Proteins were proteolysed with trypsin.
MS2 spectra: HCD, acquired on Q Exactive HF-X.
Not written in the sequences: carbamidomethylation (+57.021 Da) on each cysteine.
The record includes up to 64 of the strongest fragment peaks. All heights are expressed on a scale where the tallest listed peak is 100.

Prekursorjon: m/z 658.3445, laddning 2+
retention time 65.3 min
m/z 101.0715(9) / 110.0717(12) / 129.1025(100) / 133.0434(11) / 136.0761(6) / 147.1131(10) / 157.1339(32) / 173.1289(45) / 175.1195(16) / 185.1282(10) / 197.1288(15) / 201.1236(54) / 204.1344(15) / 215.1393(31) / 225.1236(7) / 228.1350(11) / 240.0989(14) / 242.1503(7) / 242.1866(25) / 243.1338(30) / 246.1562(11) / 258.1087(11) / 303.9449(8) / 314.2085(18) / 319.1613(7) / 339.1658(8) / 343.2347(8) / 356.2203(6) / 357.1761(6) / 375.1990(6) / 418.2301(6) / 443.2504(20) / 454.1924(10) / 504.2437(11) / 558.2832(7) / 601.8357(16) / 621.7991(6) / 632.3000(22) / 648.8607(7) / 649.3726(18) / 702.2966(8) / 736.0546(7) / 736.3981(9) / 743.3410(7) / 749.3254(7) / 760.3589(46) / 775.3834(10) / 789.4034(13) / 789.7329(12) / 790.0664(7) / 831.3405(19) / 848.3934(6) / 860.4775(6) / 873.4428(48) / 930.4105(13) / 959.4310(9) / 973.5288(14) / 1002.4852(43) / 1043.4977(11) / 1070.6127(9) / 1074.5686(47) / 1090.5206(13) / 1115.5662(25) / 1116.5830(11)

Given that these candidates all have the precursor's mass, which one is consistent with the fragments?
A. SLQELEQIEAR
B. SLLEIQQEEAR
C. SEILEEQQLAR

B fits best. b and y ions with a match: 6 for A, 13 for B and 4 for C.

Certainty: 0.99
Fragment assignments:
  175.1195 y(1)+ +R
  246.1562 y(2)+ +A
  375.1990 y(3)+ +E
  504.2437 y(4)+ +E
  632.3000 y(5)+ +Q
  760.3589 y(6)+ +Q
  873.4428 y(7)+ +I
  1002.4852 y(8)+ +E
  1115.5662 y(9)+ +L
  558.2832 y(9)++
  201.1236 b(2)+ +SL
  314.2085 b(3)+ +L
  443.2504 b(4)+ +E
  173.1289 a(2)+
  356.2203 LLE internal
  101.0715 immonium Q
Likely interfering peptide: IKTVVEEVVDGK, charge 2, m/z 658.38; its peaks: y(1)+ 147.1131, y(2)+ 204.1344, b(2)+ 242.1866, y(3)+ 319.1613, b(3)+ 343.2347, y(4)+ 418.2301, y(7)+ 775.3834, y(10)+ 1074.5686